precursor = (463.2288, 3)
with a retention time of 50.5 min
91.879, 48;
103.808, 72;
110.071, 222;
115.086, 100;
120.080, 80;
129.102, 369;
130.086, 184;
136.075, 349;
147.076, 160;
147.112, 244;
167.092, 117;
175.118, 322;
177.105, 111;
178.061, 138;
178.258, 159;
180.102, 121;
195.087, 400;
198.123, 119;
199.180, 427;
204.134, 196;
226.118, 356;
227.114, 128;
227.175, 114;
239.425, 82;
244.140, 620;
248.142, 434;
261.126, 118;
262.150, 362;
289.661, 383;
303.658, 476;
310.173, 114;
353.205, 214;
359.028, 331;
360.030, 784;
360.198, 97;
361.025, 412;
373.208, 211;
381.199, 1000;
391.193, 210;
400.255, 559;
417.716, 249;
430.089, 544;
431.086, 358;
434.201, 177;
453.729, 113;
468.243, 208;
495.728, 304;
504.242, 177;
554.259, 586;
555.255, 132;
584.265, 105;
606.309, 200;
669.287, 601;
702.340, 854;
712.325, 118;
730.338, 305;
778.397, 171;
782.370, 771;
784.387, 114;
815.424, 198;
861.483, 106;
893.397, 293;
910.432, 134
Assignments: Imm-H 110.071; Imm-Y 136.075; y1 175.118; internal PQ-28 198.123; internal PQ 226.118; b2-17 227.114; b2 244.140; y2 262.150; b5(2+) 303.658; a3 353.205; b6(2+) 360.198; b3 381.199; y3 391.193; b7(2+) 417.716; y8-17(2+) 495.728; y8(2+) 504.242; y4 554.259; b9-17(2+) 555.255; b5 606.309; y5 669.287; y6 782.370; y7-17 893.397; y7 910.432
Candidate: SRHPQLDYESR
Conf.: very high
Runners-up: none
Chemical formula: C58H90N20O20
Calculated monoisotopic mass: 1386.6640 Da
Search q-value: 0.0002
Neutral mass: 1386.665 Da
Stretches of unproven order: S1-R2

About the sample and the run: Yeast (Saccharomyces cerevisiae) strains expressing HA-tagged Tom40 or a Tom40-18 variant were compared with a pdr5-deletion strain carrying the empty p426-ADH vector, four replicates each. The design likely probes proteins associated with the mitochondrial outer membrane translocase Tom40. The protein sample was treated with trypsin for digestion. Acquired with HCD fragmentation.